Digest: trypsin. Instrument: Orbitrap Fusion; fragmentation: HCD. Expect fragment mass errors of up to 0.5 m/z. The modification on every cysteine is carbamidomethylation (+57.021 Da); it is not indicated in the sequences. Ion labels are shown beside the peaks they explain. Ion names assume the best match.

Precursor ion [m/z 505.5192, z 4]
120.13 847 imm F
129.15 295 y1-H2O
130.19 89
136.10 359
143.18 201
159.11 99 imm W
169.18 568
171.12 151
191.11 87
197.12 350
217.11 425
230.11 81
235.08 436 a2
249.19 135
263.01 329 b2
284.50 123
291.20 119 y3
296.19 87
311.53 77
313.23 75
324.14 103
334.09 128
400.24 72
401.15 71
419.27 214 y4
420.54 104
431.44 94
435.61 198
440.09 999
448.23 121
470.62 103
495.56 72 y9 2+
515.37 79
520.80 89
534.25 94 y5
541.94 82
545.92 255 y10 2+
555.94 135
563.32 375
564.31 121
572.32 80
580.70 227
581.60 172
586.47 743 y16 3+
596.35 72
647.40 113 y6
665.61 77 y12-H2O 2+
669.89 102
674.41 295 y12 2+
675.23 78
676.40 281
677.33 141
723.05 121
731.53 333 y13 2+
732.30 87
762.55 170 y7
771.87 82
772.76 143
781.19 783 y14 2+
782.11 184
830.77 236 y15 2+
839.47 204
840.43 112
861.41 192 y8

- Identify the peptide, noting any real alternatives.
  FDPVVNWATKVDLDKGSK [99%]

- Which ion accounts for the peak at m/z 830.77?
  That's y15 2+ at m/z 830.77, in other words the last 15 residues (VVNWATKVDLDKGSK), charge 2+.

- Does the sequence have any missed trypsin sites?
  2, namely after K10 and K15.

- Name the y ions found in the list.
  y3, y4, y5, y6, y7, y8, y9, y10, y12, y13, y14, y15 and y16.